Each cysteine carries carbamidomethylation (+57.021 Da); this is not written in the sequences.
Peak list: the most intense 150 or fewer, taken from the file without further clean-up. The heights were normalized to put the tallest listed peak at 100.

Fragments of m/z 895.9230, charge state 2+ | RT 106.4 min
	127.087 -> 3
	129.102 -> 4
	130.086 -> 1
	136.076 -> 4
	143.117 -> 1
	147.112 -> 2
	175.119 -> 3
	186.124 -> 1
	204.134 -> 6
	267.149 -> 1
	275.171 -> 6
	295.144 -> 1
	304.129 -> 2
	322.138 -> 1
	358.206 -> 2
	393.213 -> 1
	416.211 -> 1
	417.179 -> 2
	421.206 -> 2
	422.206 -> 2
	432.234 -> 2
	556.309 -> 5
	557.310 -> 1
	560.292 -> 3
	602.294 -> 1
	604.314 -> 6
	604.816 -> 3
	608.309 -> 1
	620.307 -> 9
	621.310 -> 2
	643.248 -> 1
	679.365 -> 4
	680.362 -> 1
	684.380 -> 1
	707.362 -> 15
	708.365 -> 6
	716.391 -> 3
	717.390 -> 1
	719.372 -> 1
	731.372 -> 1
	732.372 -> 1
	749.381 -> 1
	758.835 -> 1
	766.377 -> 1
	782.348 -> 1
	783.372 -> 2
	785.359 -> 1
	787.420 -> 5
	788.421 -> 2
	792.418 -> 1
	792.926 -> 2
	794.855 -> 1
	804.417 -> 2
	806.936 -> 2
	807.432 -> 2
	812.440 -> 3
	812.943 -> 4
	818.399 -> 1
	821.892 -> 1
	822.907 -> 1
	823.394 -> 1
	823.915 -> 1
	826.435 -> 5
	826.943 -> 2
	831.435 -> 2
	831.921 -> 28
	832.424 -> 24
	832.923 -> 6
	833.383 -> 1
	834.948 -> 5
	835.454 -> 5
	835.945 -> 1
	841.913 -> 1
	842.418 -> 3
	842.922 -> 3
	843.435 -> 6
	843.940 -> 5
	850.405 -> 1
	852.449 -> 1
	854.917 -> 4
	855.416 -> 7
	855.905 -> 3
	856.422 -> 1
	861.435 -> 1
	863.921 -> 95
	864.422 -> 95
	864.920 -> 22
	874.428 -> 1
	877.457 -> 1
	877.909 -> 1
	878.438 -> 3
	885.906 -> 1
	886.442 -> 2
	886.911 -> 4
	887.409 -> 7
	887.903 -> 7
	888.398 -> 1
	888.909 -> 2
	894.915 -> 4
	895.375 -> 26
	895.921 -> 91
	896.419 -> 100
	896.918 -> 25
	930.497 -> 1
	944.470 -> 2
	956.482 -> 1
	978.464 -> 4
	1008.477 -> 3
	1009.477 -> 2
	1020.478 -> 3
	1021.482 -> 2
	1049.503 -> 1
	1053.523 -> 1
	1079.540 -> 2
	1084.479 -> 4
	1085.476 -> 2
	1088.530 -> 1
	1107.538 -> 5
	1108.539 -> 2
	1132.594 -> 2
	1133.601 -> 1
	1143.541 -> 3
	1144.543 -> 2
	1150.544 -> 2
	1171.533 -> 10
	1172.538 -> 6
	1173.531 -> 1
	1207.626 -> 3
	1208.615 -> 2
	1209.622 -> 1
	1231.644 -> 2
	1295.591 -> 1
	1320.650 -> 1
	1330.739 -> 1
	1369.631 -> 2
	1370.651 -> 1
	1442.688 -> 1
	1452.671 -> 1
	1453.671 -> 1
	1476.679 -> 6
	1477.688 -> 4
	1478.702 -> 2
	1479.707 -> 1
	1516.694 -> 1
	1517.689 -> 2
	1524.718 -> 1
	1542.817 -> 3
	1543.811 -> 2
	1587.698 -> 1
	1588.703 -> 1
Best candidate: RFQQFPGM(+15.99)YPTM(+15.99)AGK (0.99)
Calculated mass: 1789.8280 Da; Bond coverage: 11 of 14; Measured neutral mass: 1789.831 Da; Order not fixed by the main ion series: R1-Q3, P10-T11
Fragment assignments:
y1-H2O	129.102
y1-NH3	130.086
Imm-Y	136.076
y1	147.112
y2-H2O	186.124
y2	204.134
y3	275.171
y4-CH4SO	358.206
int PTM(+15.99)A	417.179
y4	422.206
b3	432.234
y6-CH4SO	556.309
y6-CH4SO 13C	557.310
b4	560.292
y6-H2O	602.294
y6	620.307
y6 13C	621.310
a5	679.365
a5 13C	680.362
b5	707.362
b5 13C	708.365
y7-CH4SO	719.372
b12^2+	758.835
y7	783.372
b13-H2O^2+	785.359
b6	804.417
b7-H2O	843.435
b7	861.435
prec-CH4SO^2+	863.921
prec-CH4SO^2+ 13C	864.422
prec-CH4SO^2+ 13C2	864.920
prec-H2O^2+	886.911
prec-NH3^2+	887.409
prec-NH3^2+ 13C	887.903
prec-NH3^2+ 13C2	888.398
prec^2+	895.921
prec^2+ 13C	896.419
prec^2+ 13C2	896.918
b8-CH4SO	944.470
b8	1008.477
b8 13C	1009.477
y10-CH4SO	1020.478
y10-CH4SO 13C	1021.482
y10	1084.479
y10 13C	1085.476
b9-CH4SO	1107.538
b9-CH4SO 13C	1108.539
a9	1143.541
a9 13C	1144.543
b9	1171.533
b9 13C	1172.538
b11	1369.631
b12-CH4SO	1452.671
b12-CH4SO 13C	1453.671
b13	1587.698
b13 13C	1588.703

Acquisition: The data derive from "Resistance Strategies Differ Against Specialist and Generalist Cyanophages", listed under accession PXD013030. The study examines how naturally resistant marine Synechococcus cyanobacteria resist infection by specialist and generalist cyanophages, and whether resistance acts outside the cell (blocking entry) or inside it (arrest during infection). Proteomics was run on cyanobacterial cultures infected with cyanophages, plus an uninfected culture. Experimental condition: organism: Synechococcus; treatment: uninfected. Protein cleavage by trypsin. Data were collected with HCD fragmentation on Q Exactive.